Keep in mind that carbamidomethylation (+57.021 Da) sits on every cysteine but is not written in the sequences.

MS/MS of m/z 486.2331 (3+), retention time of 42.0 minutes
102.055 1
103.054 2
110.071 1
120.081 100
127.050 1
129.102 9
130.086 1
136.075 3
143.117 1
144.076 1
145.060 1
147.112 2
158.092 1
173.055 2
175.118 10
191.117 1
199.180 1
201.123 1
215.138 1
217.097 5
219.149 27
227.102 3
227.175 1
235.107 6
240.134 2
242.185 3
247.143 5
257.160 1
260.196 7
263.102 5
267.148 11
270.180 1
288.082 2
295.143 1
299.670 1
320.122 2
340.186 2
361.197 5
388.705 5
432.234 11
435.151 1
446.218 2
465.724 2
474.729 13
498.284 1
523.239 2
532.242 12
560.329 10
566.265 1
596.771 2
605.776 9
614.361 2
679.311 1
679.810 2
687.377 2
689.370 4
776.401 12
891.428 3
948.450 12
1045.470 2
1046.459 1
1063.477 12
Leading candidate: VFFDGDSEKAWR, 99%
Modifications: none
Precursor mass error: -0.6 ppm
Intensity explained: 83%
Backbone bonds with an ion: 11 of 11
Protein match: Nitrate/nitrite transporter (PTTT1_LOCUS48196, A0A8J9X9F9)
Protein positions: 188-199
Protein's organism: Phaeodactylum tricornutum
Precursor neutral mass: 1455.677 Da
Marked peaks: y(1) +R = 175.12 | y(2) +W = 361.20 | y(3) +A = 432.23 | y(4) +K = 560.33 | y(5) +E = 689.37 | y(6) +S = 776.40 | y(6)++ = 388.71 | y(7) +D = 891.43 | y(7)++ = 446.22 | y(8) +G = 948.45 | y(8)++ = 474.73 | y(9) +D = 1063.48 | y(9)++ = 532.24 | y(10)++ +F = 605.78 | y(11)++ +F = 679.31 | b(2) +VF = 247.14 | b(5) +FDG = 566.27 | y(1)-NH3 = 158.09 | y(8)-H2O++ = 465.72 | y(9)-H2O = 1045.47 | y(9)-NH3 = 1046.46 | y(9)-H2O++ = 523.24 | y(10)-H2O++ = 596.77 | a(2) = 219.15 | internal-DG-CO = 145.06 | internal-DG = 173.06 | internal-FD-CO = 235.11 | internal-FD = 263.10 | internal-FF-CO = 267.15 | internal-DGD = 288.08 | internal-FF = 295.14 | internal-FDG = 320.12 | internal-FDGD = 435.15 | immonium E = 102.06 | immonium F = 120.08 | y(11)++ 13C = 679.81

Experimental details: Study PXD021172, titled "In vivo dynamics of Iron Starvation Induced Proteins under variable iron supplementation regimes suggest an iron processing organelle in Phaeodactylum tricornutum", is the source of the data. Species sampled: Phaeodactylum tricornutum. Sample conditions: material: cells. Peptides were generated by digestion with trypsin. Spectra were acquired on Q Exactive Plus.